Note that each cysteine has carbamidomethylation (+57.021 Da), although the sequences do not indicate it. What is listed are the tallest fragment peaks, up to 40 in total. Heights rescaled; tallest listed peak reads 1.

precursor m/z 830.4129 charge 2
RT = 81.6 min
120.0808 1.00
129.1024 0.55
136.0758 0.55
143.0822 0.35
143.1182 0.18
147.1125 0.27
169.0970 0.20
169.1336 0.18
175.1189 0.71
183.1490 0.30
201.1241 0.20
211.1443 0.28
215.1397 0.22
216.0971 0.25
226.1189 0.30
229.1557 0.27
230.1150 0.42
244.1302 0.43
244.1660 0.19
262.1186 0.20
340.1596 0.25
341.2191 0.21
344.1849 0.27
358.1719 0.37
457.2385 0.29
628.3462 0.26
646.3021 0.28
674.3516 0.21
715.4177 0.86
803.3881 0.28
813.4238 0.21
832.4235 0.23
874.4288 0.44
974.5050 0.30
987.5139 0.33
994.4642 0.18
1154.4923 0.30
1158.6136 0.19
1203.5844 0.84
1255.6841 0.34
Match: [Carbamyl]-VTNVSELAEEQELR
ID confidence: fairly high
Modified residues: carbamylation on the N-terminus
Precursor error: +0.1 ppm
Bond coverage: 9 of 13
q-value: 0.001
Residues whose order the peaks leave open: S5-E6, E10-L13
Ion assignments: b1+ = 143.0822 | y1+ = 175.1189 | b2-H2O+ = 226.1189 | b2+ = 244.1302 | b3-H2O+ = 340.1596 | b3+ = 358.1719 | b4+ = 457.2385 | y5+ = 674.3516 | y6+ = 803.3881 | y7+ = 874.4288 | y8+ = 987.5139 | y10+ = 1203.5844

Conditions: Sample organism: Sporothrix sp. Extracellular vesicles were isolated from two sporotrichosis agents, Sporothrix brasiliensis and Sporothrix schenckii, grown on solid medium, and their protein cargo was characterised by label-free proteomics to find shared and species-specific components. Three biological replicates per species were run, mostly in technical duplicate. Proteins were subjected to digestion with trypsin. The instrument in this experiment was Orbitrap Exploris 480; ions were fragmented by HCD.